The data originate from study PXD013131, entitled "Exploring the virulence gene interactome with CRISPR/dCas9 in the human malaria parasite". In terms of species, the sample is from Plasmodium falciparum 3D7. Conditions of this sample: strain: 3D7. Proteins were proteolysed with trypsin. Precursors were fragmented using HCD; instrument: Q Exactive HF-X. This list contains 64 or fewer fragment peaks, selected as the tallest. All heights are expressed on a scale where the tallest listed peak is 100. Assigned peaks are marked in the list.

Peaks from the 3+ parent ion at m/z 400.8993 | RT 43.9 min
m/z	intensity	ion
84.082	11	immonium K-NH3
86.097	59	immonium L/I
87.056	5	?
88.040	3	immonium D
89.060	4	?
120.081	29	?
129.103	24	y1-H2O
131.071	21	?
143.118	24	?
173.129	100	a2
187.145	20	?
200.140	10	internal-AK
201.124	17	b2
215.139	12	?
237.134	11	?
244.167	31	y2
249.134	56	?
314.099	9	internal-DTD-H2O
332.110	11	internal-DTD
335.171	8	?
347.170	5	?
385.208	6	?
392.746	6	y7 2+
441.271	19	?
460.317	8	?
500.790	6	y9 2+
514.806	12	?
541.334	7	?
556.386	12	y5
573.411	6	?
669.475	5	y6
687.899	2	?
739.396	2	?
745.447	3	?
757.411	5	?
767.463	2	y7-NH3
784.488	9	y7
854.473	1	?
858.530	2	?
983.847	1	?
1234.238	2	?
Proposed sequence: SIDTDIAKIPK - firm, 99%
Mods: none; Elemental formula: C53H93N13O18; Calculated mass: 1199.6762 Da; Explained intensity: 54%; Cleavages seen: 5 of 10; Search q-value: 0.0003; Measured neutral mass: 1199.676 Da; Residues the ladder does not order: S1-I2, D3-T4, A7-I9, P10-K11